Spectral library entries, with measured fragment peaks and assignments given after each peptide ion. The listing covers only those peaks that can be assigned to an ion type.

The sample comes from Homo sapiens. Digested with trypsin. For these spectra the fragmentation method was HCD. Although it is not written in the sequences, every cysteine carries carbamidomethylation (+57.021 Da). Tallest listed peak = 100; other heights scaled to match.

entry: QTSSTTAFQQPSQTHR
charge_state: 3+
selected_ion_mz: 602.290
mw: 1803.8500
peaks:
  120.081: 29  # immonium F
  157.097: 3  # int. PS-CO
  175.119: 14  # y1+
  185.093: 9  # int. PS
  212.103: 3  # b2-H2O+
  230.114: 8  # b2+
  257.125: 6  # int. QQ
  276.133: 11  # int. FQ
  312.177: 3  # y2+
  363.186: 15  # y6++
  413.226: 4  # y3+
  418.213: 4  # y7-H2O++
  418.709: 8  # y7-NH3++
  482.243: 3  # y8-H2O++
  482.741: 6  # y8-NH3++
  541.287: 3  # y4+
  564.784: 7  # y9++
  596.626: 9  # parent-NH3+++
  600.299: 3  # y10++
  628.318: 8  # y5+
  650.826: 3  # y11++
  659.299: 16  # b7-H2O+
  677.314: 3  # b7+
  701.350: 3  # y12++
  707.355: 3  # y6-H2O+
  708.350: 3  # y6-NH3+
  725.368: 100  # y6+
  788.377: 4  # y14++
  806.380: 7  # b8-H2O+
  853.424: 19  # y7+
  934.436: 4  # b9-H2O+
  964.465: 7  # y8-NH3+
  981.494: 9  # y8+
Estimated probability: 99%